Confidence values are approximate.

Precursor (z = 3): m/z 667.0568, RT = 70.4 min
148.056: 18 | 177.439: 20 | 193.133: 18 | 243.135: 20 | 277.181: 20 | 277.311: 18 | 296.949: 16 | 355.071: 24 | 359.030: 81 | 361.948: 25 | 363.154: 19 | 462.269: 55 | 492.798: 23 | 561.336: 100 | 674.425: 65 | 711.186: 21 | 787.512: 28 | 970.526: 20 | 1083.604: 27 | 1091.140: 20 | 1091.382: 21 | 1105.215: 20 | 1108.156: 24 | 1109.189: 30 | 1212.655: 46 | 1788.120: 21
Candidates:
1. ELLSRLEELELLVSSLR [highly likely, 90%]
PTMs: none | Monoisotopic mass: 1998.1361 Da | Precursor mass error: +6.2 ppm | Intensity explained: 45% | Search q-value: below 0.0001 | Species: Mus musculus | Residues whose order the peaks leave open: E1-L2, L3-E8, S14-R17
Peak labels: 243.135: b2; 462.269: y4; 561.336: y5; 674.425: y6; 787.512: y7; 970.526: b8; 1083.604: b9; 1212.655: b10

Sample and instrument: Source species: Mus musculus. Digested with trypsin. Acquisition: HCD on Q Exactive.